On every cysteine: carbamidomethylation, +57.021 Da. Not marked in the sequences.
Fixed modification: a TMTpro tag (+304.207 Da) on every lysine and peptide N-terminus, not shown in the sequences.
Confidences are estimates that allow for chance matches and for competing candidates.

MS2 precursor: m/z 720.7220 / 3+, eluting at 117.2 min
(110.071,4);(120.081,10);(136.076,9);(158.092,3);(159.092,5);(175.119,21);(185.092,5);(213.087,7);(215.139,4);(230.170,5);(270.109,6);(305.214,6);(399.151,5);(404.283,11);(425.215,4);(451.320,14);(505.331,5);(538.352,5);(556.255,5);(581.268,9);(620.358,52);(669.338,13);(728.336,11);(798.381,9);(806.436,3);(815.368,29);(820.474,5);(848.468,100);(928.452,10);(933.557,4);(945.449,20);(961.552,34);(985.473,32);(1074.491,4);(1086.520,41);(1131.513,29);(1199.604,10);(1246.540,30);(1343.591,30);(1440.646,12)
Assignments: b5 = 848.468 | b3 = 620.358 | y9 = 1086.520 | b6 = 961.552 | y8 = 985.473 | y6 = 815.368 | y1 = 175.119 | y5 = 728.336 | b1 = 404.283 | y7 = 928.452 | y10 = 1199.604 | Imm-F = 120.081 | y4 = 581.268 | Imm-Y = 136.076 | intact tag = 305.214 | b2 = 505.331 | a5 = 820.474 | int IT = 215.139 | a6 = 933.557 | y1-NH3 = 158.092
Best hit: VTDVELITGLSFYQDR
Conf.: 99%
PTMs: only the fixed ones | Monoisotopic mass: 2159.1435 Da | Explained intensity: 65% | Measured neutral mass: 2159.144 Da | Residues the ladder does not order: V4-E5, Y13-D15

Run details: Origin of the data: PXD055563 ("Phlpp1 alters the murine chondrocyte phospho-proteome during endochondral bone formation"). Source species: Mus musculus. Sample details: material: chondrocytes; extract: total protein (unenriched); fraction: 07. Proteins were subjected to digestion with trypsin. Mass spectrometer: Orbitrap Fusion Lumos.